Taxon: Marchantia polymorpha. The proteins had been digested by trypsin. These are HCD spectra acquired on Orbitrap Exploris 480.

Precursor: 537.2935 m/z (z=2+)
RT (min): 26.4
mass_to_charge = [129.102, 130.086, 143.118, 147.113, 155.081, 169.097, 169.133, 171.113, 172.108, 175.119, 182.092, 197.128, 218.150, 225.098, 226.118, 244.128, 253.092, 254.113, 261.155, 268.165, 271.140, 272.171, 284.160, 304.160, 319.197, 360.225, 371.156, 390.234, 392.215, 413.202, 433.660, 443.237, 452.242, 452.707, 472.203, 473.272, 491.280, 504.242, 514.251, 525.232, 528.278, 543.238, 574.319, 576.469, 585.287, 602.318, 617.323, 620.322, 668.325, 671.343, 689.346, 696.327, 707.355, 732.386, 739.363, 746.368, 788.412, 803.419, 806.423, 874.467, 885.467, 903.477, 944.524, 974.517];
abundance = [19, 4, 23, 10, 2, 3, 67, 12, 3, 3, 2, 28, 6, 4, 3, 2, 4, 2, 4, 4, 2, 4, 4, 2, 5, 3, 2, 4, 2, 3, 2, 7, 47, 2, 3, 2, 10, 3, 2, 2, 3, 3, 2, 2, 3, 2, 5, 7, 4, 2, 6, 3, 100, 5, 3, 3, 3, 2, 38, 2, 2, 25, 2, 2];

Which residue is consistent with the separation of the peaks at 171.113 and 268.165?
The separation is 97.052, consistent with proline (P) at residue mass 97.053.

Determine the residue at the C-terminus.
That is lysine (K).

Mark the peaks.
y1+ +K 147.113
y2+ +A 218.150
y3+ +T 319.197
y4+ +A 390.234
y5+ +T 491.280
y6+ +E 620.322
y7+ +S 707.355
y8+ +V 806.423
y9+ +P 903.477
y9++ 452.242
y10+ +A 974.517
b2+ +VA 171.113
b3+ +P 268.165
y1-H2O+ 129.102
y1-NH3+ 130.086
y5-H2O+ 473.272
y6-H2O+ 602.318
y7-H2O+ 689.346
y8-H2O+ 788.412
y9-H2O+ 885.467
y9-H2O++ 443.237
a2+ 143.118
internal-AP 169.097
internal-PV-CO 169.133
internal-PV 197.128
internal-ATA-H2O 226.118
internal-ATA 244.128
internal-PVS 284.160
internal-PVSE 413.202
internal-PVSET 514.251
internal-PVSETA 585.287

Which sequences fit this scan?
VAPVSETATAK
Confidence: almost certain
Apparently also in the isolation window: QAAASAVDVNK, charge 2, m/z 537.28; its peaks: y2+ 261.155, b3+ 271.140, y3+ 360.225, y5+ 574.319, y7+ 732.386, y8+ 803.419, y9+ 874.467